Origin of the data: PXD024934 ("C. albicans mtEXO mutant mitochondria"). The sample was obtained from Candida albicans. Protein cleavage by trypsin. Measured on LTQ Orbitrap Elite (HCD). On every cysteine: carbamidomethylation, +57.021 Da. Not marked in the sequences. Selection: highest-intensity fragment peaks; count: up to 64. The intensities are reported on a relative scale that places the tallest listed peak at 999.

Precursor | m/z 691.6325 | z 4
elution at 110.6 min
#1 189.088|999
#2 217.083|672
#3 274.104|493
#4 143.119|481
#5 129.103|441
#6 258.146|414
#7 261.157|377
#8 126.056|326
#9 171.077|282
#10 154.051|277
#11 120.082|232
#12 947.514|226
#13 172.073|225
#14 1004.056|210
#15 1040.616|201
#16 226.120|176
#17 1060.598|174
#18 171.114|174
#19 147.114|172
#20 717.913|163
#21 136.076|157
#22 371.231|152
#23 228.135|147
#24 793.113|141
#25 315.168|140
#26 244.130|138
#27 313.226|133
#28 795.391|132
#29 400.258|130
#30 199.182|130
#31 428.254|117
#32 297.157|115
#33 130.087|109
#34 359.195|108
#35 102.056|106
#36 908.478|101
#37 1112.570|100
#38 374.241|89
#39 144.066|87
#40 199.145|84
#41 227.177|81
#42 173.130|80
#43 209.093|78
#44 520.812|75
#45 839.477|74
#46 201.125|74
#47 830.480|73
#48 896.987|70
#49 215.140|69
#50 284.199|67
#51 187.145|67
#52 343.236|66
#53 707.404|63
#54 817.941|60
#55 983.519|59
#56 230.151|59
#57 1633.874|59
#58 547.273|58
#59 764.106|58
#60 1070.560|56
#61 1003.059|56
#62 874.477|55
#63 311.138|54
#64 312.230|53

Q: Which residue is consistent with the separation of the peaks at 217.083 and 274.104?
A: Taking the difference yields 57.021, in agreement with glycine (G), residue mass 57.021.

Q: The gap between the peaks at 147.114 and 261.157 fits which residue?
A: Delta = 114.043; match: asparagine (N) (residue mass 114.043).

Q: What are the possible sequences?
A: SEGISGIIITDKDYPVRPAYTLINK (prob. 0.99)

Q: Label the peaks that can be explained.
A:
- 102.06: imm(E)
- 129.10: y1-H2O
- 130.09: y1-NH3
- 136.08: imm(Y)
- 143.12: internal GI-CO
- 147.11: y1
- 171.11: internal GI
- 173.13: internal IS-CO
- 187.15: internal IT-CO
- 189.09: a2
- 199.18: internal II-CO
- 201.13: internal IS
- 215.14: internal IT
- 217.08: b2
- 227.18: internal II
- 228.14: internal IN
- 244.13: y2-NH3
- 258.15: internal GIS
- 261.16: y2
- 274.10: b3
- 284.20: internal GII
- 315.17: internal GISG
- 371.23: internal ISGI
- 374.24: y3
- 707.40: y18³⁺
- 717.91: y12²⁺
- 764.11: y20³⁺
- 793.11: y21³⁺
- 839.48: y14²⁺
- 896.99: y15²⁺
- 947.51: y16²⁺
- 1004.06: y17²⁺
- 1060.60: y18²⁺

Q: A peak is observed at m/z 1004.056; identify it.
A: m/z 1004.056 = y17²⁺; the last 17 residues (ITDKDYPVRPAYTLINK), charge 2+.

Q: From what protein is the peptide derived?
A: Synaptobrevin homolog YKT6 (YKT6, Q5AI79), residues 72 to 96.

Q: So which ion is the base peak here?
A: What appears at m/z 189.088 is a2, namely the first 2 residues (SE), charge 1+, minus CO.